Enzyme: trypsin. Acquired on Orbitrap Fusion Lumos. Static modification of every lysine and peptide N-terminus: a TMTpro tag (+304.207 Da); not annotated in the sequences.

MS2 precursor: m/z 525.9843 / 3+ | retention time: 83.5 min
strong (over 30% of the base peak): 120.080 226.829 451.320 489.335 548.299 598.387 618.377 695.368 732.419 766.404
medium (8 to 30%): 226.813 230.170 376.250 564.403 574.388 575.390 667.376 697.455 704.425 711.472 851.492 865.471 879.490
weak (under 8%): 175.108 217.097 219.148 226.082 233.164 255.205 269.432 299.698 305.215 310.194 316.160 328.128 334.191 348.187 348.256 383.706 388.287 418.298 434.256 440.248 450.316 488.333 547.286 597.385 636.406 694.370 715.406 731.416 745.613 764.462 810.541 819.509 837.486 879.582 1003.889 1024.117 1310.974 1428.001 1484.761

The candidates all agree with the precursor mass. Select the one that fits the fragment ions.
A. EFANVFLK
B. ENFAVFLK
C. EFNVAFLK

Select B (ENFAVFLK). b and y ions matched: 7 for A, 9 for B and 6 for C.

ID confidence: 0.99
Assignments:
* 451.320 = y1
* 564.403 = y2
* 711.472 = y3
* 810.541 = y4
* 434.256 = b1
* 548.299 = b2
* 695.368 = b3
* 766.404 = b4
* 865.471 = b5
* 667.376 = a3
* 120.080 = immonium F
* 305.215 = whole tag